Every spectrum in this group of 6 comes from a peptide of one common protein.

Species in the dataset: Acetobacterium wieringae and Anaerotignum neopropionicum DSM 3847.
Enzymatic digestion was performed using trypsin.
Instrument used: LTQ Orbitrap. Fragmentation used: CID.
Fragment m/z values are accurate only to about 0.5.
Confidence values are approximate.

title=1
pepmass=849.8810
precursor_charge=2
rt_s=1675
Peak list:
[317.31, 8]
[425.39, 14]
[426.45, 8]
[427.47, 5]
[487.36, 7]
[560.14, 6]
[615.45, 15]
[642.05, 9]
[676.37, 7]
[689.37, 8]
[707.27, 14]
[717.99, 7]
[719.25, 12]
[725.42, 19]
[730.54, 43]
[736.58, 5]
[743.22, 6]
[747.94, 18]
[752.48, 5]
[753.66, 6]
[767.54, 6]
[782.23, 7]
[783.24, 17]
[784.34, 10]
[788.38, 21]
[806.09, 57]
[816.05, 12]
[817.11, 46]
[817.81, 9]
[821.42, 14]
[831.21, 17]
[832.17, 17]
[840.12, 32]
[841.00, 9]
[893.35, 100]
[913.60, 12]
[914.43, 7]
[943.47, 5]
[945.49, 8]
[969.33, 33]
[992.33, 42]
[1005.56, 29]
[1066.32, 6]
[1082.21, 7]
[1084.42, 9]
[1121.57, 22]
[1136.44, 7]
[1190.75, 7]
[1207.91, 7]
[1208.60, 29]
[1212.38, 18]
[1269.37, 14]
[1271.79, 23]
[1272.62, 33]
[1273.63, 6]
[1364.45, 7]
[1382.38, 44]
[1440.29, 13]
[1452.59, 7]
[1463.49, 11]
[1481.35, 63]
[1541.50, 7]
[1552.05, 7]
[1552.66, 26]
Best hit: DMDESEVYDQGLVAK
Probability: 99%
Annotated peaks: 893.35 (y8+), 1481.35 (b13+), 806.09 (b7+), 1382.38 (b12+), 730.54 (y7+), 992.33 (y9+), 969.33 (b8+), 1208.60 (y11+), 1552.66 (b14+), 1121.57 (y10+), 788.38 (b7-H2O+), 1212.38 (b10+), 615.45 (y6+), 1269.37 (b11+), 707.27 (b6+), 1463.49 (b13-H2O+), 1084.42 (b9+), 317.31 (y3+), 689.37 (b6-H2O+), 717.99 (y13-H2O++), 1364.45 (b12-H2O+), 1452.59 (y13+), 1190.75 (y11-H2O+), 487.36 (y5+), 560.14 (b5-H2O+), 1066.32 (b9-H2O+)

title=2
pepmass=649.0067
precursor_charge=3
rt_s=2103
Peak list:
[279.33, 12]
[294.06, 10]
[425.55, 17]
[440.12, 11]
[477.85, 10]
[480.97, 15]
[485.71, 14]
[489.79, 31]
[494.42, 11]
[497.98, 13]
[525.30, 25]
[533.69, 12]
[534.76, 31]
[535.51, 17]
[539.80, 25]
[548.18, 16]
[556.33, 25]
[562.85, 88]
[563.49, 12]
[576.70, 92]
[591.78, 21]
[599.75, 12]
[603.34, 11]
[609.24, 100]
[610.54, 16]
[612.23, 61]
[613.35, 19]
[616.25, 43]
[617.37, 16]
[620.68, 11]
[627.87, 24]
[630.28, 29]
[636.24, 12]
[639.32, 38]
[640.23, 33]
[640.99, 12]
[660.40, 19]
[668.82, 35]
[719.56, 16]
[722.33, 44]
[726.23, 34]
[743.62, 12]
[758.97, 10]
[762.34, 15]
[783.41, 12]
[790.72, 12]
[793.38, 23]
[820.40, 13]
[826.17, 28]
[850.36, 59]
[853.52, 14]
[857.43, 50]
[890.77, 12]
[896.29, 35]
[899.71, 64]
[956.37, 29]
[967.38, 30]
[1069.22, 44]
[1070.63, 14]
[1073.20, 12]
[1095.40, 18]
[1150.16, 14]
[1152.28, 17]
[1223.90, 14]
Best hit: IGIGAQSVGIAQGAIDEAM[Oxidation]K
Probability: 99%
Annotated peaks: 609.24 (y5+), 576.70 (b13++), 899.71 (b19++), 612.23 (b14++), 850.36 (y8+), 722.33 (y6+), 668.82 (b15++), 896.29 (b10+), 726.23 (b8+ or b16++), 489.79 (y9++), 967.38 (b11+), 525.30 (y10++), 793.38 (y7+), 1095.40 (b12+), 548.18 (b12++), 610.54 (y12++), 783.41 (b9+), 790.72 (b17++), 603.34 (b14-H2O++), 294.06 (y2+)

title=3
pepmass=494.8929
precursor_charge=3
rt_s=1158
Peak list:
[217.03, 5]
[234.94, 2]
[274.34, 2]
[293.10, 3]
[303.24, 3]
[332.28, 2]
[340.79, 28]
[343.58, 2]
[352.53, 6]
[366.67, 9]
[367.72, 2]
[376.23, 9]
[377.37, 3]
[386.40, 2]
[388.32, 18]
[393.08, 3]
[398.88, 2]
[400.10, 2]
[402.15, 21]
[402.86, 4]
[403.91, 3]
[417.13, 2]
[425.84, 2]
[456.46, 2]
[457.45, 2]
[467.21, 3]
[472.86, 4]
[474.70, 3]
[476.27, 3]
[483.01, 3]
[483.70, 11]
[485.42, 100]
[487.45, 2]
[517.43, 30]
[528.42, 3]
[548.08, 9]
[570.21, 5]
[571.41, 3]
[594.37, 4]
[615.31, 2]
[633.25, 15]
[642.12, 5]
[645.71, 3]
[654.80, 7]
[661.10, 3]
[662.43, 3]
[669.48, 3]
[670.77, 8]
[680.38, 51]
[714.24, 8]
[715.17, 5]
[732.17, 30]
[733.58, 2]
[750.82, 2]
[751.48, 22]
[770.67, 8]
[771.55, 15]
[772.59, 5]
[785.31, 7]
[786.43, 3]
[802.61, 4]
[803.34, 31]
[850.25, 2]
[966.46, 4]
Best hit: AASNC[Carbamidomethyl]EVAYENVR
Probability: 99%
Annotated peaks: 680.38 (y5+), 803.34 (b8+), 732.17 (b7+), 517.43 (y4+), 340.79 (y5++), 751.48 (y6+), 402.15 (b8++), 388.32 (y3+), 633.25 (b6+), 483.70 (b9++), 548.08 (b10++), 366.67 (b7++), 376.23 (y6++), 670.77 (y11++), 654.80 (b12++), 570.21 (y9++), 966.46 (b9+), 476.27 (a5+)

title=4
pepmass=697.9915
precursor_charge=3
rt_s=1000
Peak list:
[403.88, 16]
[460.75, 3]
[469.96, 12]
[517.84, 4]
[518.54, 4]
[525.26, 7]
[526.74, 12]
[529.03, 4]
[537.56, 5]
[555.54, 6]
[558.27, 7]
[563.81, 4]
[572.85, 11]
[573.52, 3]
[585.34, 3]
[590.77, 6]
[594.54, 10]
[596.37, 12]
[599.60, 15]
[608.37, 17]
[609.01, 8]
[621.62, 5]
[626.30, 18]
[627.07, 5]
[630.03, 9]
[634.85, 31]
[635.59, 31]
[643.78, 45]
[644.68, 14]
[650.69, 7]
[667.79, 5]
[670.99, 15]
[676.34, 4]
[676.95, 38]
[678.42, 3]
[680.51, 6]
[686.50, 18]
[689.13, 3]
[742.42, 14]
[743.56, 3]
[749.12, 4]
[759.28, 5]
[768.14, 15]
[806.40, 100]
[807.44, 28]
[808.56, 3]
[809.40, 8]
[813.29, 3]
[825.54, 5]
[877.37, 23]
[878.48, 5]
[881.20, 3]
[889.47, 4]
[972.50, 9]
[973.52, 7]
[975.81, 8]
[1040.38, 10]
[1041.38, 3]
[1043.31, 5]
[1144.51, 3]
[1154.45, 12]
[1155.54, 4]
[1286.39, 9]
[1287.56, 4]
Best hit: AATAKDNHENYAPLAAM[Oxidation]C[Carbamidomethyl]K
Probability: 99%
Annotated peaks: 806.40 (y7+), 643.78 (b12++), 634.85 (b12-H2O++), 807.44 (y7+ 13C), 877.37 (y8+), 608.37 (b11++), 403.88 (y7++), 599.60 (b11-H2O++ or b11-NH3++), 768.14 (y13++), 469.96 (b9++), 526.74 (b10++), 1154.45 (y10+), 596.37 (y5+), 1040.38 (y9+), 1286.39 (b12+), 975.81 (y17++), 809.40 (b8+), 525.26 (y4+), 558.27 (b6+), 825.54 (y14++), 878.48 (y8+ 13C), 1155.54 (y10+ 13C), 889.47 (y15++), 1287.56 (b12+ 13C), 1041.38 (y9+ 13C)

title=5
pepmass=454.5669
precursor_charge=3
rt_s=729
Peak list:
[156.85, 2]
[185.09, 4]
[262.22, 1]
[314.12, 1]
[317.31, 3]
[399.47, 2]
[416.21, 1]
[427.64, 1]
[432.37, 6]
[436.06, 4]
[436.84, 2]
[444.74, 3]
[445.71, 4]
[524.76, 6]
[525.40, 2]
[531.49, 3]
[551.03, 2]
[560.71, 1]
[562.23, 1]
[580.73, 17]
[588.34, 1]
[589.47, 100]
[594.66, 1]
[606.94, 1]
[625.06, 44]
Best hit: LAEC[Carbamidomethyl]QTKVDAAR
Probability: 99%
Annotated peaks: 589.47 (y10++), 625.06 (y11++), 580.73 (y10-H2O++ or y10-NH3++), 432.37 (y4+), 524.76 (y9++), 436.06 (y8-H2O++), 185.09 (b2+), 531.49 (y5+), 444.74 (y8++), 317.31 (y3+)

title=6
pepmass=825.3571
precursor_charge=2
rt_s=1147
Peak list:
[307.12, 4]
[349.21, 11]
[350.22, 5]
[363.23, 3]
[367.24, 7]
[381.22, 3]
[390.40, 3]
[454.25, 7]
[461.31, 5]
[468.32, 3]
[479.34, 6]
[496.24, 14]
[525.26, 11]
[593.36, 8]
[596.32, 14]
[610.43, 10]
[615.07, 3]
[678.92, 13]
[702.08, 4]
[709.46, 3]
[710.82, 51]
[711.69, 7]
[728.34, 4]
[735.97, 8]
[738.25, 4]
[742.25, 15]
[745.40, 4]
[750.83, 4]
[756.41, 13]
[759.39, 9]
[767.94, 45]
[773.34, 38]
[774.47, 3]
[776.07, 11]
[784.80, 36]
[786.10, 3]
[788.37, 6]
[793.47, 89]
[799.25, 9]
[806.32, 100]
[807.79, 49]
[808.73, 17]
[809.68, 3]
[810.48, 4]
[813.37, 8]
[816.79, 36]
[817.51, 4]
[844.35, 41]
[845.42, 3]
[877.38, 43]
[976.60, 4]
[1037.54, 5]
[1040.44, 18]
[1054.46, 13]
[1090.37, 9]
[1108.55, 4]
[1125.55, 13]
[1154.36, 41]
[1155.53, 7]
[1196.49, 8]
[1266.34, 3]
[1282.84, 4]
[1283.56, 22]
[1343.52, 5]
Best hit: DNHENYAPLAAM[Oxidation]C[Carbamidomethyl]K
Probability: 99%
Annotated peaks: 806.32 (y7+), 710.82 (y12++), 767.94 (y13++), 877.38 (y8+), 844.35 (b7+), 773.34 (b6+), 816.79 (p-H2O++), 1283.56 (y11+), 1040.44 (y9+), 596.32 (y5+), 496.24 (b4+), 756.41 (b6-NH3+), 1125.55 (b10+), 1054.46 (b9+), 525.26 (y4+), 349.21 (b3-H2O+), 610.43 (b5+), 593.36 (b5-NH3+), 1196.49 (b11+), 367.24 (b3+), 454.25 (y3+), 788.37 (y7-H2O+), 1343.52 (b12+), 1037.54 (b9-NH3+), 307.12 (y2+), 745.40 (a6+), 1108.55 (b10-NH3+), 845.42 (b7+ 13C), 468.32 (a4+), 709.46 (y6+), 774.47 (b6+ 13C)

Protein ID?
Acyl-CoA dehydrogenase (acdA_1, A0A136WBL6, Anaerotignum neopropionicum).

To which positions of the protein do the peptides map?
DMDESEVYDQGLVAK (30-44), AASNCEVAYENVR (206-218), IGIGAQSVGIAQGAIDEAMK (244-263), LAECQTKVDAAR (285-296), AATAKDNHENYAPLAAMCK (302-320), DNHENYAPLAAMCK (307-320).

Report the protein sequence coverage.
Coverage = 79/379 residues = 21%.